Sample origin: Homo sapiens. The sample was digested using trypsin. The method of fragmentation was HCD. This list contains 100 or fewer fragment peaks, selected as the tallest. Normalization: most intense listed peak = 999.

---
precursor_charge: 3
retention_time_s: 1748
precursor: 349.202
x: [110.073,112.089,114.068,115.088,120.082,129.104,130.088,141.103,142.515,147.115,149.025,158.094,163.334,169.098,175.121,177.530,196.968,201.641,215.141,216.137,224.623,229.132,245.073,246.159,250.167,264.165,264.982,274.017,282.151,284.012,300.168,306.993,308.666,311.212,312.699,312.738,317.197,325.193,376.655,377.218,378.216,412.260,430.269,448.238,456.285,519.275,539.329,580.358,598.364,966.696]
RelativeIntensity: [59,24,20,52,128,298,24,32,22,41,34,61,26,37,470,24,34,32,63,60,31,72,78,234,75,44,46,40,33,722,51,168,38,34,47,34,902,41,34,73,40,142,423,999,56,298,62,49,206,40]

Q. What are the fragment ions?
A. 112.089 immonium R-NH3, 141.103 internal-PA-CO, 158.094 y1-NH3, 169.098 internal-PA, 175.121 y1, 215.141 internal-IT, 216.137 b2, 224.623 y4^2+, 229.132 y2-NH3, 246.159 y2, 264.165 b5^2+, 300.168 y3-NH3, 308.666 y6^2+, 311.212 b3-H2O, 317.197 y3, 412.260 b4-H2O, 430.269 b4, 448.238 y4, 519.275 y5, 580.358 b6-H2O, 598.364 b6

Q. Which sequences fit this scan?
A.
  SKITPAMAAR: 99%

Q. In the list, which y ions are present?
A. y1, y2, y3, y4, y5 and y6.